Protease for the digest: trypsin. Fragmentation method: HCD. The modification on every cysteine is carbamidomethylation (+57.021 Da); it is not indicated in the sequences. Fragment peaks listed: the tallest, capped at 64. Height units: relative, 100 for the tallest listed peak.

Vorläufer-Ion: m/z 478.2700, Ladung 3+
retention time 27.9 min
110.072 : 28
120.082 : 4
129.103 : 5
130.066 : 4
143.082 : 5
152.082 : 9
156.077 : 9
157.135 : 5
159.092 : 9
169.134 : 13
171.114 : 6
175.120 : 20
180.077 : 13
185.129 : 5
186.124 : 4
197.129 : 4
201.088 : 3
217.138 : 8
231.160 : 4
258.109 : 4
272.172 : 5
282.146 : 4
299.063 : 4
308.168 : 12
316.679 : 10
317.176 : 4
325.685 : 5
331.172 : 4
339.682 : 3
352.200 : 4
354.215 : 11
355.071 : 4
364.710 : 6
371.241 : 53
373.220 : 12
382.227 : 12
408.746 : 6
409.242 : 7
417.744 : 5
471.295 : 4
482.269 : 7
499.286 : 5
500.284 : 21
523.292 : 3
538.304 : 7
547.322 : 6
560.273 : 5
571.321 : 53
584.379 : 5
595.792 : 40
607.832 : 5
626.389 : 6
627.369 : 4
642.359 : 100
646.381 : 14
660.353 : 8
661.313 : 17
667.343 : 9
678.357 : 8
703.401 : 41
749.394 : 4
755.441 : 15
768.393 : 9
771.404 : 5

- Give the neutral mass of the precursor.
  Taking the proton mass 1.00728 off the m/z and then multiplying by 3 gives 1431.788 Da.

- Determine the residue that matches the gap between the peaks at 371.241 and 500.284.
  The interval measures 129.043 and matches glutamate (E), residue mass 129.043.

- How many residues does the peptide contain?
  The peptide has 12 residues.

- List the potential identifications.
  #1 (+42.01)-HKEQLLAAEPVR, confident

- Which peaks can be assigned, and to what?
  110.07 [imm. H] | 143.08 [internal AA] | 152.08 [a1] | 157.14 [internal LA-CO] | 169.13 [internal PV-CO] | 175.12 [y1] | 180.08 [b1] | 185.13 [internal LA] | 186.12 [y3++] | 197.13 [internal PV] | 201.09 [internal AE] | 258.11 [internal EQ] | 331.17 [b5-NH3++] | 339.68 [b5++] | 354.22 [y3-NH3] | 371.24 [y3] | 482.27 [y4-H2O] | 499.29 [internal KEQL] | 500.28 [y4] | 571.32 [y5] | 627.37 [y11++] | 642.36 [y6] | 660.35 [b5-H2O] | 678.36 [b5] | 755.44 [y7]